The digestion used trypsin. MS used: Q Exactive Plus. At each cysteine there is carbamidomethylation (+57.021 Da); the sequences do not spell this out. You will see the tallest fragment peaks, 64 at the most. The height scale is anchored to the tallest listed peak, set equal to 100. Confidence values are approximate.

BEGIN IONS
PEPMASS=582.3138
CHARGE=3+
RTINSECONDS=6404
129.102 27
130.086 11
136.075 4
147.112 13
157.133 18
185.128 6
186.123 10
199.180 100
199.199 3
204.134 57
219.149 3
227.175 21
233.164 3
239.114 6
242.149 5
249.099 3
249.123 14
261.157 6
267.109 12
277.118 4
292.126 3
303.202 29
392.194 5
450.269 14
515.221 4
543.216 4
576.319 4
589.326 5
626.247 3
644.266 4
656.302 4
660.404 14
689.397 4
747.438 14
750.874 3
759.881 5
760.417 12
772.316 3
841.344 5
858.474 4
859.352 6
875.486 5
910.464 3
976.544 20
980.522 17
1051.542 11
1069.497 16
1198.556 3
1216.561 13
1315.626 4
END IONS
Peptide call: IIFEEHTQSPIFVGK [50%]; alternatively IIFEEHTQSPLFVGK [50%]
Measured neutral mass: 1743.920 Da
Peaks accounted for for the leading candidate: a2 at 199.180 | y2 at 204.134 | y3 at 303.202 | y1-H2O at 129.102 | b2 at 227.175 | y9 at 976.544 | y4 at 450.269 | y7 at 747.438 | int FE-CO at 249.123 | y6 at 660.404 | y1 at 147.112 | int EH at 267.109 | y1-NH3 at 130.086 | y2-H2O at 186.123 | int HT at 239.114 | int IF at 261.157 | y13++ at 759.881 | int FEEH at 543.216 | y8-NH3 at 858.474 | int FE at 277.118 | int EH-H2O at 249.099 | y13-H2O++ at 750.874 | int IF-CO at 233.164